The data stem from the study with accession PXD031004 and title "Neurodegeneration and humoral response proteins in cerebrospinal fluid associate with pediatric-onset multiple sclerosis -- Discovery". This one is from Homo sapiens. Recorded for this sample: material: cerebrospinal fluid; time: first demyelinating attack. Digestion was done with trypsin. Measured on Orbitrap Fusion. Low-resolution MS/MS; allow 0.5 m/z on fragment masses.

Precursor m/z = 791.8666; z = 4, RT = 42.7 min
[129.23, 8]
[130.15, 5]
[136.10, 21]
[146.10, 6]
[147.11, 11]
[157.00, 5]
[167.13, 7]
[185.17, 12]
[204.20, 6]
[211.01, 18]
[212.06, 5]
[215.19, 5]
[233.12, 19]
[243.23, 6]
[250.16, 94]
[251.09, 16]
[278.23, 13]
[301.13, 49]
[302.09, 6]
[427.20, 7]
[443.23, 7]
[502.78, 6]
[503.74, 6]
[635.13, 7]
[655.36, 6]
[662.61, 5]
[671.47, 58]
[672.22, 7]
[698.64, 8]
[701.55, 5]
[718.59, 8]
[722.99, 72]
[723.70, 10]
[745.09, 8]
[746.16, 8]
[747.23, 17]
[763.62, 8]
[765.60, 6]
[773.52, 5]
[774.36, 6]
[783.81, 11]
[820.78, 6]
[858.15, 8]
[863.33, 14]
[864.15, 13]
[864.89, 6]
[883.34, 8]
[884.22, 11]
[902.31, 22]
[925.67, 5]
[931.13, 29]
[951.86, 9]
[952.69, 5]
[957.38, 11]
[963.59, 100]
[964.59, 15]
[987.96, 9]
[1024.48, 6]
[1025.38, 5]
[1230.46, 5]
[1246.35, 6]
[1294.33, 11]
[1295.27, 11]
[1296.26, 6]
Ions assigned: 129.23 y1-H2O, 136.10 immonium Y, 147.11 y1, 204.20 y2, 250.16 a2, 278.23 b2, 301.13 y3, 443.23 y8++, 635.13 y17+++, 745.09 y13++ or y20+++, 773.52 y14++, 883.34 y16++, 931.13 y25+++, 951.86 y17++, 963.59 y26+++, 1230.46 y11
Candidate: NYPSLELDKMAHGYGEESEEERGLEPGK
Chance of being right: 99%
Other possibilities: -
PTMs: none; Formula: C135H206N36O50S; Share of listed intensity explained: 42%; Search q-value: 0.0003; Measured neutral mass: 3163.437 Da